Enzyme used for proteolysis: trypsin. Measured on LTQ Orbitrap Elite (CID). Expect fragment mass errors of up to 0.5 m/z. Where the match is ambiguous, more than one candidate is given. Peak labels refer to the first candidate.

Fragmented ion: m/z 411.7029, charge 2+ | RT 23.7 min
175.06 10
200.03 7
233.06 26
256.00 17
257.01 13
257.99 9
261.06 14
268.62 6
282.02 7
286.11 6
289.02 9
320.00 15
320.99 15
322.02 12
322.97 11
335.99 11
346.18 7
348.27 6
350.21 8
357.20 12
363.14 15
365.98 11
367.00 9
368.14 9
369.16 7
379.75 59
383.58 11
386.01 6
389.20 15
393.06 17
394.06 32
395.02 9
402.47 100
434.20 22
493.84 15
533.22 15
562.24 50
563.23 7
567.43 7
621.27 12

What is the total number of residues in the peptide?
Peptide length = 7 residues.

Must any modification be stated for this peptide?
Reportable modification: yes; oxidation on M1.

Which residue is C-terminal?
R = arginine.

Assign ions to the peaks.
- y1, 175.06
- y3, 363.14
- y4, 434.20
- y5, 562.24
- b2, 261.06
- b3, 389.20
- y3-NH3, 346.18
- a2, 233.06
- parent-H2O^2, 402.47
- y5 iso1, 563.23

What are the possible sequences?
M[Oxidation]IQAGMR, 0.95